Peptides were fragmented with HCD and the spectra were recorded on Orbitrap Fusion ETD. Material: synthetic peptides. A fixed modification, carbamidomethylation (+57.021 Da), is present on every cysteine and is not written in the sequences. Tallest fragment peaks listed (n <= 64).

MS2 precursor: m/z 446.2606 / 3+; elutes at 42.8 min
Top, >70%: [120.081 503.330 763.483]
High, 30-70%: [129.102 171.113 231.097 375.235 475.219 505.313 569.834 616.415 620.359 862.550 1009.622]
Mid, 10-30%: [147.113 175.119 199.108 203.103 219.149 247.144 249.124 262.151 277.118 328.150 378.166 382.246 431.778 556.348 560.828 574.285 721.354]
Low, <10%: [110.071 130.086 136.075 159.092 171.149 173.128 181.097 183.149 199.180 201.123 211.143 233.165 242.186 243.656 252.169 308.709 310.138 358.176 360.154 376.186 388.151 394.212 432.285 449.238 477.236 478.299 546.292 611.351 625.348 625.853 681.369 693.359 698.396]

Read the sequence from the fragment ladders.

Converting the precursor at m/z 446.2606 (3+) to neutral mass gives 1335.760 Da.

y series, C-terminal end first, starting from the mass of water plus a proton (19.018):
y1 175.119: +156.101 = R
y2 262.151: +87.032 = S
y3 375.235: +113.084 = L/I
y4 503.330: +128.095 = K
y5 616.415: +113.085 = L/I
y6 763.483: +147.068 = F
y7 862.550: +99.067 = V
y8 1009.622: +147.072 = F
Final y -> MH+: 327.15 = a stretch of undetermined residues

Reading the b ions from the N-terminus, with a proton (1.007) as the start:
b2 199.108: +198.101 = a gap consistent with P + T
b3 328.150: +129.042 = E
b4 475.219: +147.069 = F
b5 574.285: +99.066 = V
b6 721.354: +147.069 = F

From these steps alone: <gap 198.101>EFVFLKLSR. I and L are not distinguished.

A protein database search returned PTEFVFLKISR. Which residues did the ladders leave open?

- PT: calculated 198.100, observed 198.101
Whole peptide: calculated 1335.755 Da, measured 1335.760.

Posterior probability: 99%
Ion assignments: 120.081 -> immonium F, 171.113 -> a2, 173.128 -> int. IS-28, 175.119 -> y1, 181.097 -> b2-18, 199.108 -> b2, 201.123 -> int. IS, 203.103 -> int. TE-28, 219.149 -> int. FV-28, 231.097 -> int. TE, 242.186 -> int. LK, 243.656 -> y4-17^2, 247.144 -> int. FV, 249.124 -> int. EF-28, 252.169 -> y4^2, 262.151 -> y2, 277.118 -> int. EF, 308.709 -> y5^2, 310.138 -> b3-18, 328.150 -> b3, 358.176 -> int. EFV-18, 360.154 -> int. TEF-18, 375.235 -> y3, 376.186 -> int. EFV, 378.166 -> int. TEF, 382.246 -> y6^2, 394.212 -> int. FVF, 431.778 -> y7^2, 432.285 -> y7^2 isotope, 475.219 -> b4, 477.236 -> int. TEFV, 503.330 -> y4, 505.313 -> y8^2, 546.292 -> a5, 560.828 -> y9-18^2, 569.834 -> y9^2, 574.285 -> b5, 611.351 -> y10-18^2, 616.415 -> y5, 620.359 -> y10^2, 693.359 -> a6, 721.354 -> b6, 763.483 -> y6, 862.550 -> y7, 1009.622 -> y8